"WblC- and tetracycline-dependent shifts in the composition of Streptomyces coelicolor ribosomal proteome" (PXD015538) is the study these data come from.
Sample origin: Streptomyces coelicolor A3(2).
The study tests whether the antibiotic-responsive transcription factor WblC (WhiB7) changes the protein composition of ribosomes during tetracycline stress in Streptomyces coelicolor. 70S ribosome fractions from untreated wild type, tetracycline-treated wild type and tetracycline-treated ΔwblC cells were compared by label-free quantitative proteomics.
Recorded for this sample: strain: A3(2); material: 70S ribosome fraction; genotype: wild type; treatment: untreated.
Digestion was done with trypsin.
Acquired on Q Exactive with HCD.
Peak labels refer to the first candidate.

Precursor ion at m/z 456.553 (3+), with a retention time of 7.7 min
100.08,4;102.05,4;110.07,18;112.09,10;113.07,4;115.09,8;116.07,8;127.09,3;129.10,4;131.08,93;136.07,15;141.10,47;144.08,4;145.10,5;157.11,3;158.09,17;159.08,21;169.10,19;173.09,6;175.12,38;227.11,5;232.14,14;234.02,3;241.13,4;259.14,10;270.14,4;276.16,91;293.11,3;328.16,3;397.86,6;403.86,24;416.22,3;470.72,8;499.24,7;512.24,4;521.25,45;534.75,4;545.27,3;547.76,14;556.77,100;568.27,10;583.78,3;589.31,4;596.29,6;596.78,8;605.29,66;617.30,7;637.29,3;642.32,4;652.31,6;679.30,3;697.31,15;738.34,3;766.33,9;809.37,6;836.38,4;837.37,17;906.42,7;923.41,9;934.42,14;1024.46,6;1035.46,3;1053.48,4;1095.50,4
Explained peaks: 102.05 is immonium E; 112.09 is immonium R-NH3; 131.08 is a2; 136.07 is immonium Y; 141.10 is AP-CO internal; 145.10 is AT-CO internal; 157.11 is y1-H2O; 158.09 is y1-NH3; 159.08 is b2; 169.10 is AP internal; 173.09 is AT internal; 175.12 is y1; 259.14 is y2-NH3; 270.14 is PAT internal; 276.16 is y2; 293.11 is EY internal; 403.86 is y10 3+; 416.22 is ATSR internal; 470.72 is y7 2+; 512.24 is y8-H2O 2+; 521.25 is y8 2+; 547.76 is y9-H2O 2+; 556.77 is y9 2+; 568.27 is y4; 596.29 is y10-H2O 2+; 596.78 is y10-NH3 2+; 605.29 is y10 2+; 642.32 is PATSRE internal; 679.30 is y5-H2O; 697.31 is y5; 836.38 is y6-NH3; 923.41 is y7-NH3; 1024.46 is y8-NH3; 1095.50 is y9-NH3
Leading candidate: SAPATSREYETR
ID confidence: 0.99
Backbone bonds with an ion: 8 of 11
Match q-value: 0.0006
Protein: Pseudouridine synthase (SCO1768, Q9S232)
Position in protein: 95-106
Taxon: Streptomyces coelicolor
Stretches of unproven order: S1-A2, S6-R7, Y9-E10